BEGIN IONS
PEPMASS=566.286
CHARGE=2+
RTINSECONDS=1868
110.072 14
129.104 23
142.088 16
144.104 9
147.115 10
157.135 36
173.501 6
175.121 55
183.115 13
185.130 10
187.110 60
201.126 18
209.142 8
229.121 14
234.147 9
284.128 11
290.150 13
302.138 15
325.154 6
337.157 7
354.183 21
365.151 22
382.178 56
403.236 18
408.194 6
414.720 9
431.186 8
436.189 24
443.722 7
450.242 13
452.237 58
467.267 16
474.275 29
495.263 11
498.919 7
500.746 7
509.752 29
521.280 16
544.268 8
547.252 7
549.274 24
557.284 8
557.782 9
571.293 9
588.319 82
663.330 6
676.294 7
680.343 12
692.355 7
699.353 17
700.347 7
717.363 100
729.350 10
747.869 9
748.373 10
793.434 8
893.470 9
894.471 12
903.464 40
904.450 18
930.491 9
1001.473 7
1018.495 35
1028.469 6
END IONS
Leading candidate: LDK[+58.0055]ENALDR
How sure: 35%
Competing matches: LDK[+58.0055]ENAIDR, probability 35%
The I/L forms fit the peaks equally well.
Measured neutral mass: 1130.557 Da
Interpreted peaks for the leading candidate: 717.363 is y6, 588.319 is y5, 452.237 is y7²⁺, 175.121 is y1, 903.464 is y7, 157.135 is int. AL-CO, 1018.495 is y8, 474.275 is y4, 509.752 is y8²⁺, 201.126 is a2, 403.236 is y3, 699.353 is y6-H2O, 302.138 is int. DK[+58.0055], 229.121 is b2, 290.150 is y2, 729.350 is b6, 185.130 is int. AL, 557.782 is precursor-NH3²⁺, 571.293 is y5-NH3, 557.284 is precursor-H2O²⁺, 431.186 is int. DK[+58.0055]E, 544.268 is b4, 500.746 is y8-H2O²⁺, 1001.473 is y8-NH3, 443.722 is y7-NH3²⁺

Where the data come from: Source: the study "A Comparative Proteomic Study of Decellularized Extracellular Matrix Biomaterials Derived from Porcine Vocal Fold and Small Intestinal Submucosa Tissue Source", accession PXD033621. The sample was obtained from Sus scrofa. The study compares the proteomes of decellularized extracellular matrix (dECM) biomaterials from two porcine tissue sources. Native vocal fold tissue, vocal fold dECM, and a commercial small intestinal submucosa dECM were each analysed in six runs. Vocal fold dECM made by NaCl lysis, nuclease and isopropanol washes, then cryomilling. Lysates run as a single stacking gel band, reduced with DTT, alkylated with iodoacetic acid, trypsin digested. Nano-LC C18 3 h gradient, Orbitrap Fusion, HCD top speed. Proteolysis: trypsin. Mass spectrometer used: Orbitrap Fusion.